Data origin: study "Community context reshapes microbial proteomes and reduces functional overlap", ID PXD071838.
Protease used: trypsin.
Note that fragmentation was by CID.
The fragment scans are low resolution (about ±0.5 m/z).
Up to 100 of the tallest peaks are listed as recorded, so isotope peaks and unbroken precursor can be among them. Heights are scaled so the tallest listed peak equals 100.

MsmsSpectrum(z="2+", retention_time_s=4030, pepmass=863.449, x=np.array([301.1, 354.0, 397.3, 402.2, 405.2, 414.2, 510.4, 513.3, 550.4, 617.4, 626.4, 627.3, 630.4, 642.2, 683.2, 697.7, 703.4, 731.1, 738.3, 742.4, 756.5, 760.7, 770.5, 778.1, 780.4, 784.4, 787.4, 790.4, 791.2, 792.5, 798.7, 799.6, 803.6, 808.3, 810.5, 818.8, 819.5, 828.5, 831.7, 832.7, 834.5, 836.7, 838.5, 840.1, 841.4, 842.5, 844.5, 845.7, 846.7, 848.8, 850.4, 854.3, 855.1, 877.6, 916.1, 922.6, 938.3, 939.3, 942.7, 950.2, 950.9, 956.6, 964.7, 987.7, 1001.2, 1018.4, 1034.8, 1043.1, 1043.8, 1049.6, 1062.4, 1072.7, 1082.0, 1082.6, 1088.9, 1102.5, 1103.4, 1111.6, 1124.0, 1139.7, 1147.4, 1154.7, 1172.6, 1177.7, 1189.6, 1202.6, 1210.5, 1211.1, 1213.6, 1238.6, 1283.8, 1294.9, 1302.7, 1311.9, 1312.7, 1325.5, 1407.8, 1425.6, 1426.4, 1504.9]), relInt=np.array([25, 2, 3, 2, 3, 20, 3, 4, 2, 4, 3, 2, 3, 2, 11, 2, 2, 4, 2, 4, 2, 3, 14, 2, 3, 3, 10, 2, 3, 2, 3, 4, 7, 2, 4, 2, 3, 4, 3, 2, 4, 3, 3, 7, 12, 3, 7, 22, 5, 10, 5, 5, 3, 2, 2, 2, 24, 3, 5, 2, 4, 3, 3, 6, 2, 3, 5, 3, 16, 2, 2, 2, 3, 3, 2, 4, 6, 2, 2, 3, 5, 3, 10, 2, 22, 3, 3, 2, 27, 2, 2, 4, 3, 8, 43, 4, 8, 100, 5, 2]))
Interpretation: [Gln->pyro-Glu]-QLEAEETTASGIVLPGK (prob. 0.99)
Modifications: cyclisation to pyroglutamate on the N-terminus | Bond coverage: 10 of 16 | Order not shown by the fragments: Q1-E3, A4-E5, S10-G11, P15-K17
Peak annotations: 1425.6 [b14]; 1312.7 [b13]; 1213.6 [b12]; 301.1 [y3]; 938.3 [b9-H2O]; 414.2 [y4]; 1043.8 [y11]; 770.5 [y8]; 841.4 [y9]; 683.2 [b6]; 1172.6 [y12]; 1407.8 [b14-H2O]; 513.3 [y5]; 956.6 [b9]; 626.4 [y6]; 842.5 [y9 isotope]; 784.4 [b7]; 354.0 [b3]